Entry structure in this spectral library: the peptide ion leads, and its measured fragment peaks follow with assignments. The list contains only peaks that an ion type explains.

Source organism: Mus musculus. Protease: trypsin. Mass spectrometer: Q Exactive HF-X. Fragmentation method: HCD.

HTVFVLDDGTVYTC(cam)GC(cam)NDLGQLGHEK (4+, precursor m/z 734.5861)
136.076|100 [imm. Y] 584.318|58 [b5] 129.102|52 [y1-H2O] 876.375|49 [y15²⁺] 1067.509|40 [b10-H2O] 768.402|37 [y7] 744.317|28 [y13²⁺] 794.432|24 [b7-H2O]
133.043|23 [imm. C(cam)] 110.072|21 [imm. H] 120.081|21 [imm. F] 485.252|19 [b4] 470.240|17 [y4] 881.485|17 [y8] 795.851|16 [b14-H2O²⁺] 147.113|16 [y1]
812.436|16 [b7] 583.326|16 [y5] 697.406|15 [b6] 927.441|14 [b8] 925.904|12 [y16²⁺] 984.475|12 [b9]
Confidence: 90%

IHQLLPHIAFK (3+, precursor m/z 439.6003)
120.081|100 [imm. F] 110.072|60 [imm. H] 129.102|51 [y1-H2O] 147.113|41 [y1] 130.087|28 [y1-NH3] 401.904|21 [y10³⁺] 251.150|16 [b2] 712.417|13 [y6]
356.711|10 [y6²⁺] 492.291|8 [b4] 420.251|7 [b7²⁺] 478.303|7 [y4] 379.209|7 [b3] 525.313|7 [y9-NH3²⁺]
Confidence: 99%

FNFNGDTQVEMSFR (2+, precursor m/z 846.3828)
120.081|100 [imm. F] 262.118|78 [b2] 175.119|47 [y1] 234.124|36 [a2] 768.368|32 [y6] 1283.570|30 [y11] 1169.525|30 [y10] 997.481|25 [y8]
669.306|24 [y5] 540.266|20 [y4] 245.093|20 [b2-NH3] 896.438|18 [y7] 1430.643|16 [y12] 101.071|16 [imm. Q] 751.333|12 [y6-NH3] 1112.500|10 [y9]
Confidence: 99%